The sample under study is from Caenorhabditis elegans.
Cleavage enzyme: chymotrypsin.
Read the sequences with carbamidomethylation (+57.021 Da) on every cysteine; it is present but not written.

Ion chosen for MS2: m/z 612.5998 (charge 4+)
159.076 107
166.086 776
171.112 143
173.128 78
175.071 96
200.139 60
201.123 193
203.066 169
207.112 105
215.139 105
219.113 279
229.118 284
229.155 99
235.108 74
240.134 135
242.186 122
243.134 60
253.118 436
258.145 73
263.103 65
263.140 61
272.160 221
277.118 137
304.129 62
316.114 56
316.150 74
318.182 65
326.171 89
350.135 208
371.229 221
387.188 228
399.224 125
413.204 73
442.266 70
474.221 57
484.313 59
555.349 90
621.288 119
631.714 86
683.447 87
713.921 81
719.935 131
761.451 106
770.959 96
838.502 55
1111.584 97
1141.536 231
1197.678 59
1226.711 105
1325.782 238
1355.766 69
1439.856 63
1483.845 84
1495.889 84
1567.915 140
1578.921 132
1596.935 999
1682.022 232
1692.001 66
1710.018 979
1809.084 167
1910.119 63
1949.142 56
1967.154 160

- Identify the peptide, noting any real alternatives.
  IKEIAKKAKDAEITGLVTGLDSF
How sure: very strong

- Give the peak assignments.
  b15 (1596.935), b16 (1710.018), y1 (166.086), y2 (253.118), int. LD (229.118), b12 (1325.782), a16 (1682.022), int. TGLD (387.188), int. ITG (272.160), b3 (371.229), y3-H2O (350.135), int. VT (201.123), int. DS (203.066), b17 (1809.084), b19 (1967.154), int. GL (171.112), int. KE-H2O (240.134), b15-H2O (1578.921), b13++ (719.935), b2 (242.186), y6-H2O (621.288), int. TG (159.076), int. IT (215.139), int. DS-CO (175.071), b5 (555.349), b6 (683.447), int. VT-CO (173.128), y2-H2O (235.108), int. LDS (316.150), int. KE (258.145), int. KEIA (442.266), b16-H2O (1692.001), b18 (1910.119), int. EI (243.134), int. AK (200.139), b4 (484.313), int. DAE (316.114), b19-H2O (1949.142)

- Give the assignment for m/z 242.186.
  The peak at m/z 242.186 comes from b2, that is, the first 2 residues (IK), charge 1+.

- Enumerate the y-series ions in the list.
  y1 and y2.

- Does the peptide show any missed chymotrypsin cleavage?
  The peptide has 2, after L16 and L20.